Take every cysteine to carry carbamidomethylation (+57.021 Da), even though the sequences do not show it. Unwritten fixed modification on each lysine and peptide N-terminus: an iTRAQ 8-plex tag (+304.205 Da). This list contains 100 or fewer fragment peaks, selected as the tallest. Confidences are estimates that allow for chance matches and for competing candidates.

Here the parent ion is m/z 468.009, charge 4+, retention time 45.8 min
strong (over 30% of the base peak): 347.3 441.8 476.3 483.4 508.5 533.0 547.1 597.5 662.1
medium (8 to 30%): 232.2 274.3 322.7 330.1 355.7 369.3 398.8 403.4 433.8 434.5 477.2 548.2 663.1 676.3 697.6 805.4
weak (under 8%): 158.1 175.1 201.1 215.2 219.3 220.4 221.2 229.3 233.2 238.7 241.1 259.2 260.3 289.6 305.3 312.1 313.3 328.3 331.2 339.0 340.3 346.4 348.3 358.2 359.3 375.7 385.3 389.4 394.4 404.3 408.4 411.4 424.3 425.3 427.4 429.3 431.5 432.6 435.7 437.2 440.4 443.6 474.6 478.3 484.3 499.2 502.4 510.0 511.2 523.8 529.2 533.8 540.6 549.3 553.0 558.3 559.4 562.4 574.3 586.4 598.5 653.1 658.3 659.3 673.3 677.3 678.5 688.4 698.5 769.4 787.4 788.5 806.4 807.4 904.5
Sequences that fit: {"KEVVEEAEN[Deamidated]GR": "very likely"}
Modifications: deamidation on N9 | Explained intensity: 59% | Backbone bonds with an ion: 10 of 10 | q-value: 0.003 | Neutral mass: 1868.007 Da
Fragment assignments:
* 483.4 = b(3)++
* 533.0 = b(4)++
* 662.1 = b(6)++
* 476.3 = y(4)
* 347.3 = y(3)
* 597.5 = b(5)++
* 433.8 = b(2)++
* 676.3 = y(6)
* 697.6 = b(7)++
* 232.2 = y(2)
* 274.3 = y(5)++
* 805.4 = y(7)
* 369.3 = b(1)++
* 477.2 = y(4) isotope
* 403.4 = y(7)++
* 677.3 = y(6) isotope
* 806.4 = y(7) isotope
* 658.3 = y(6)-H2O
* 787.4 = y(7)-H2O
* 175.1 = y(1)
* 788.5 = y(7)-H2O isotope
* 659.3 = y(6)-H2O isotope

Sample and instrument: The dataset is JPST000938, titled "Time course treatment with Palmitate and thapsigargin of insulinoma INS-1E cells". The sample analysed here came from Rattus rattus. The sample: material: INS-1E insulinoma cells; strain: INS-1E. Protease for the digest: trypsin. The fragmentation method was CID, and the measurements were made on LTQ Orbitrap Velos. Fragment m/z values are accurate only to about 0.5.